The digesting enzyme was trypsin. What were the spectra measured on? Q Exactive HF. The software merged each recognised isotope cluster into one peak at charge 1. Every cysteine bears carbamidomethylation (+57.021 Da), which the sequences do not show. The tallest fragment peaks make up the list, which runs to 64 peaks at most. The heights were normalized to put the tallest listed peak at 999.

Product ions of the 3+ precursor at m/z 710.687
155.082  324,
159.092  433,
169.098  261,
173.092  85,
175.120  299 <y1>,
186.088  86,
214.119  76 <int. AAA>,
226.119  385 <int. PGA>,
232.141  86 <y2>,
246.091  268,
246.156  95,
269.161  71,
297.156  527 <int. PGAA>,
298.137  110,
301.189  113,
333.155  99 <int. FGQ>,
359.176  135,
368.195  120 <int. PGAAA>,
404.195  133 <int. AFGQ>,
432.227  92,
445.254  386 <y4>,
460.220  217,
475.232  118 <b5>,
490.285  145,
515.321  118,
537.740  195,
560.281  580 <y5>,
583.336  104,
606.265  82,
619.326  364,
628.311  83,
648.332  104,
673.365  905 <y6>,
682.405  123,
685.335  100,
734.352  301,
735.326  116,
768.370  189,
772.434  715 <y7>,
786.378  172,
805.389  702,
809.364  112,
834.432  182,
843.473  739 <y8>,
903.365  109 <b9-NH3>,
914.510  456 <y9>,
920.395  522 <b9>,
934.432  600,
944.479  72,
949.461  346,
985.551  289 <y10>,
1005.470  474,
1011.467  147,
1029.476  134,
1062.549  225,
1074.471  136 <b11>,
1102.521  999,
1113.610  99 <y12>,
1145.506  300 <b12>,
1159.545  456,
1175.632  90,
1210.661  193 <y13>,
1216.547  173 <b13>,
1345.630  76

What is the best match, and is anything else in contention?
AAFGQMEGQPGAAAAVLDNVGR (prob. 99%)

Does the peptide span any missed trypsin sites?
None.